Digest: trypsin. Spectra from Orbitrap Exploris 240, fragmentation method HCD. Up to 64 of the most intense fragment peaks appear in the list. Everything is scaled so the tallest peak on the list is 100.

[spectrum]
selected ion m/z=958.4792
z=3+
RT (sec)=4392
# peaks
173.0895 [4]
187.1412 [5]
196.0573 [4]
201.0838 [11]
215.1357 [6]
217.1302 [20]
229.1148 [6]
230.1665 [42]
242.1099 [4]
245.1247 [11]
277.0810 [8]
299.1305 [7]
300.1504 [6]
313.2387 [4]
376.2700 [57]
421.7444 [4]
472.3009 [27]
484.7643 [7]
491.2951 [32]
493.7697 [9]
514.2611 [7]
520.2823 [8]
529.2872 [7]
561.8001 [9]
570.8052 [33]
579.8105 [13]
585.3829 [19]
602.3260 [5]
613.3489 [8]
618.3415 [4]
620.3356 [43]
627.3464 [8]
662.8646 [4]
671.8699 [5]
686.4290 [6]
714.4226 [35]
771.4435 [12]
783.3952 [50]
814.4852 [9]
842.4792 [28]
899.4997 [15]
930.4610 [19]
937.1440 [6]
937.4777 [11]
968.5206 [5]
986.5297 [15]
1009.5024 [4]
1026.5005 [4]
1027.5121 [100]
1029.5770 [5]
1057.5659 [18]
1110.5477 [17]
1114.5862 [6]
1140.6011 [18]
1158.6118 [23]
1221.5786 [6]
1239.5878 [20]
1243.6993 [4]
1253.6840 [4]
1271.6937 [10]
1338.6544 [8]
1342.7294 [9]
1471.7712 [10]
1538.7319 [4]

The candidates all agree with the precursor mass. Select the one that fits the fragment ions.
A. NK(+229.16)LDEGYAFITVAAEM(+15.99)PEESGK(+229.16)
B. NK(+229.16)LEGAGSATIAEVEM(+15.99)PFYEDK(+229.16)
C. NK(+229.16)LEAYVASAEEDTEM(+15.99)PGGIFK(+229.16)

B fits best. Matched b and y ions: 3 for A, 24 for B and 4 for C.

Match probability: 98%
Assignments:
376.2700 y1
491.2951 y2
620.3356 y3
783.3952 y4
930.4610 y5
1027.5121 y6
514.2611 y6 2+
472.3009 b2
585.3829 b3
714.4226 b4
771.4435 b5
842.4792 b6
421.7444 b6 2+
899.4997 b7
986.5297 b8
493.7697 b8 2+
1057.5659 b9
529.2872 b9 2+
1158.6118 b10
579.8105 b10 2+
1271.6937 b11
1342.7294 b12
671.8699 b12 2+
1471.7712 b13
602.3260 y3-H2O
1009.5024 y6-H2O
1110.5477 y7-CH4SO
1239.5878 y8-CH4SO
1338.6544 y9-CH4SO
1538.7319 y11-CH4SO
968.5206 b8-H2O
484.7643 b8-H2O 2+
520.2823 b9-H2O 2+
1140.6011 b10-H2O
570.8052 b10-H2O 2+
1253.6840 b11-H2O
627.3464 b11-H2O 2+
662.8646 b12-H2O 2+
686.4290 a4
814.4852 a6
1029.5770 a9
1243.6993 a11
937.1440 parent-CH4SO 3+
173.0895 internal AT
187.1412 internal TI-CO
201.0838 internal AE
215.1357 internal TI
217.1302 internal PF-CO
229.1148 internal EV
245.1247 internal PF
277.0810 internal EM(+15.99)
300.1504 internal LEG
230.1665 cleaved tag
937.4777 parent-CH4SO 3+ 13C